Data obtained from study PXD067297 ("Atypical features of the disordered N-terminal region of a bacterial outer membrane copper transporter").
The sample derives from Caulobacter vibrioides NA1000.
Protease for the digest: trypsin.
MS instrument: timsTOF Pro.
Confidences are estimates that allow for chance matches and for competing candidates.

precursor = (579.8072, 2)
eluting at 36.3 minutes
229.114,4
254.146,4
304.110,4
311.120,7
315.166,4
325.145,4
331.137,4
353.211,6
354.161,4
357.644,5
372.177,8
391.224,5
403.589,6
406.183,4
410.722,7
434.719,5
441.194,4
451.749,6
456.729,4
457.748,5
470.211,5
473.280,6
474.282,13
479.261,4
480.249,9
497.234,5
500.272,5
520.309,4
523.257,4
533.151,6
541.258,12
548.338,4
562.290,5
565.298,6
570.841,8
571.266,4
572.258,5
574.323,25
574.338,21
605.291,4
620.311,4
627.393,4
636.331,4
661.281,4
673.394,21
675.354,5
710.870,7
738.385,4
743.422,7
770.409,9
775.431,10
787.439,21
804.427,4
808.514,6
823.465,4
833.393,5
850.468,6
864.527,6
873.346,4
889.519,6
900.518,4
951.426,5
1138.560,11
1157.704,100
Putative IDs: {"(+42.01)-TDLNVTQLGR": "99%"}
Mods: acetylation on the N-terminus
Chemical formula: C48H83N15O18
Theoretical neutral mass: 1157.6041 Da
Error: -3.6 ppm
Matched intensity: 18%
Protein: NADPH-dependent 7-cyano-7-deazaguanine reductase (queF, B8H0X4)
Protein's organism: Caulobacter vibrioides
Neutral mass: 1157.600 Da
Residues the ladder does not order: T1-D2, Q7-R10
Peak identities:
- y5, 574.338
- y6, 673.394
- y7, 787.439
- y7-NH3, 770.409
- b3, 372.177
- y4, 473.280
- b3-H2O, 354.161
- y8, 900.518